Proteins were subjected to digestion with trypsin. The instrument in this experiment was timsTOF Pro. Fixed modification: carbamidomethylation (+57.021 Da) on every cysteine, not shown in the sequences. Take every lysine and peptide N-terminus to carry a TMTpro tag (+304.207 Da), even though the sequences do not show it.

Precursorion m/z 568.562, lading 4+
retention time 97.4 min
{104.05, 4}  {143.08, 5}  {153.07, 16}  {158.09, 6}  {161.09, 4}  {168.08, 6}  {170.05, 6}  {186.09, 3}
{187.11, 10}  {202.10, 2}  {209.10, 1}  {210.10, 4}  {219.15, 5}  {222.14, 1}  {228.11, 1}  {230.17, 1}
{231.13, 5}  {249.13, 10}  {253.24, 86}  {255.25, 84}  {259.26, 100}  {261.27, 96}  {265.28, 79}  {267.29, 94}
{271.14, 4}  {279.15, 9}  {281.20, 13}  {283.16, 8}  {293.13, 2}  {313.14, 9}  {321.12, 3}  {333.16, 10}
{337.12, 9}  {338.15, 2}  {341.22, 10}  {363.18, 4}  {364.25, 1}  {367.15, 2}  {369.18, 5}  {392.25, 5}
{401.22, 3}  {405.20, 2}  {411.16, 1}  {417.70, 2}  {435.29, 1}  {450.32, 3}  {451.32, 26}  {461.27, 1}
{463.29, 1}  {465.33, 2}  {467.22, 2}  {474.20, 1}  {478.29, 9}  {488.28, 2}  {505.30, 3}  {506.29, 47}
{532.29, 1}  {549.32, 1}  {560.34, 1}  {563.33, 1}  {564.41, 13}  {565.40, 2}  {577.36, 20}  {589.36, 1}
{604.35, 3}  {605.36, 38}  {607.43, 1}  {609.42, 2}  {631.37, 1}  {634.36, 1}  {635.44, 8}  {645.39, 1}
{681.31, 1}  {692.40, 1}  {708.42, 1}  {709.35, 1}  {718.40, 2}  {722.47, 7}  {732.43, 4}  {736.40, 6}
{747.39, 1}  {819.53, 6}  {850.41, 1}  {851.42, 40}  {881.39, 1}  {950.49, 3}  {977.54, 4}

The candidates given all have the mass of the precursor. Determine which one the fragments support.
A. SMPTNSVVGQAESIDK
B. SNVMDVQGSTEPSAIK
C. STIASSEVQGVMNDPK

The peptide is SNVMDVQGSTEPSAIK (B). b and y ions matched: 2 for A, 11 for B and 2 for C.

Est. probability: 99%
Matched peaks: imm M at 104.05, a1 at 364.25, b1 at 392.25, y1 at 451.32, int(MDVQ) at 474.20, a2 at 478.29, b2-H2O at 488.28, b2 at 506.29, y2 at 564.41, a3 at 577.36, b3 at 605.36, y3 at 635.44, y4 at 722.47, b4 at 736.40, y5 at 819.53, b5 at 851.42, b6 at 950.49